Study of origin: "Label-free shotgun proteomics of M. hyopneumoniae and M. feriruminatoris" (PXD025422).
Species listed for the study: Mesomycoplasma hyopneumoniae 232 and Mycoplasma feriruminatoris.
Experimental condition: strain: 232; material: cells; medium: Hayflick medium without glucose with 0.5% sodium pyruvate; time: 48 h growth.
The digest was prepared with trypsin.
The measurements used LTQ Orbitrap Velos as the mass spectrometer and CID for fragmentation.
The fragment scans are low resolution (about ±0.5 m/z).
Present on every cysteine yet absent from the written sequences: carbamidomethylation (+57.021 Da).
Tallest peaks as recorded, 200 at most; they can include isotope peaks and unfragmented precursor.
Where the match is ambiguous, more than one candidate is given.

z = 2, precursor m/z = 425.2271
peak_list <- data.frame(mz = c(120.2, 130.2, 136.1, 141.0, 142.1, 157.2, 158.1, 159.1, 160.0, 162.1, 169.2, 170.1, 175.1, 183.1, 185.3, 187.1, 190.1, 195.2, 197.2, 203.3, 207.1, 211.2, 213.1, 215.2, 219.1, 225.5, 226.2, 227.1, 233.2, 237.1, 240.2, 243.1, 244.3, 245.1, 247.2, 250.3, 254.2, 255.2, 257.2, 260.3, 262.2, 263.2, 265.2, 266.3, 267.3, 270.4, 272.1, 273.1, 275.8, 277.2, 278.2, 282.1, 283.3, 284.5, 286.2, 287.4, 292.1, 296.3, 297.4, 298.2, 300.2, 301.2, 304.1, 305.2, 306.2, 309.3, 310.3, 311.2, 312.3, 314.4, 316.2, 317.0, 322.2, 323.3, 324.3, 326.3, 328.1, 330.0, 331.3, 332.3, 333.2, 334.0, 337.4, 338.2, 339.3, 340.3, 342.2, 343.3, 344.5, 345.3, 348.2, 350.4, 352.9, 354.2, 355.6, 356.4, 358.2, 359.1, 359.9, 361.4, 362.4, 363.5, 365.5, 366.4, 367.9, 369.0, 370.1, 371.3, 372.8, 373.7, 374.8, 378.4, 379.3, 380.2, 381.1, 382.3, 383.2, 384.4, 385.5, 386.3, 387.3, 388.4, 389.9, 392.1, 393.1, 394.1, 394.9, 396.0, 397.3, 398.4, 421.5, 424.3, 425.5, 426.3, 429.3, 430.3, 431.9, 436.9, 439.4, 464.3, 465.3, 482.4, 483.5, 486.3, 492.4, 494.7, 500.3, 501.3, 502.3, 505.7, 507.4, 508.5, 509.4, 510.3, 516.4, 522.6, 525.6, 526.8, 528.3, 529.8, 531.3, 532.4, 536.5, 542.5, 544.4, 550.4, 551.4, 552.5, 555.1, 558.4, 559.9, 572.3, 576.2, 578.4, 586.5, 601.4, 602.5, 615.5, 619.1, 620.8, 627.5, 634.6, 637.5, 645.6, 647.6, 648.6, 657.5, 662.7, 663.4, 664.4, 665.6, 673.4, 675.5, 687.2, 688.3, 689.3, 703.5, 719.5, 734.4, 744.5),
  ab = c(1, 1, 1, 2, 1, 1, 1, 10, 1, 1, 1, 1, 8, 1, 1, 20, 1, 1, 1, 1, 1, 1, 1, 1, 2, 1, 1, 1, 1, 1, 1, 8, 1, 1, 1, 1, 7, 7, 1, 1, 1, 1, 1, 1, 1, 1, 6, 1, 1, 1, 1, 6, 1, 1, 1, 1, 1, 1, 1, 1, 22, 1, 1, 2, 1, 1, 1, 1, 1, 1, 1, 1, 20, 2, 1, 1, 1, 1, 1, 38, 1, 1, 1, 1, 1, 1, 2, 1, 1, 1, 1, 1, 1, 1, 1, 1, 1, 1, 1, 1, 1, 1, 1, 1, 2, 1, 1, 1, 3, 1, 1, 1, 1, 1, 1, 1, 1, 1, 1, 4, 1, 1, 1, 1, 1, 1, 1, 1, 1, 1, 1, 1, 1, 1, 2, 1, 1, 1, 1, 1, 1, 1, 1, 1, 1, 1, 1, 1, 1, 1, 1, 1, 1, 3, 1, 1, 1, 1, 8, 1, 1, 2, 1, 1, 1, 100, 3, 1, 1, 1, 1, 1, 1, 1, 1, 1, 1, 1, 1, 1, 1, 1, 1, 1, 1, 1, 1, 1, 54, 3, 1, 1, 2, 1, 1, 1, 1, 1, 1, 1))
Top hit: DALEVFR (99%)
Modified residues: none; Formula: C38H60N10O12; Error: +0.5 ppm; Matched intensity: 76%; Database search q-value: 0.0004; From protein: Small ribosomal subunit protein uS7 (rpsG, Q601W7); Protein positions: 57-63; Species: Mesomycoplasma hyopneumoniae; Precursor neutral mass: 848.440 Da
Peaks accounted for:
a2: 159.1
y1: 175.1
b2: 187.1
a3: 272.1
b3-H2O: 282.1
b3: 300.2
y2-NH3: 305.2
y2: 322.2
y5(2+): 332.3
y6(2+): 367.9
b4: 429.3
b4 M+1: 430.3
b5-H2O: 510.3
b5: 528.3
y4: 550.4
y4 M+1: 551.4
y5: 663.4
y5 M+1: 664.4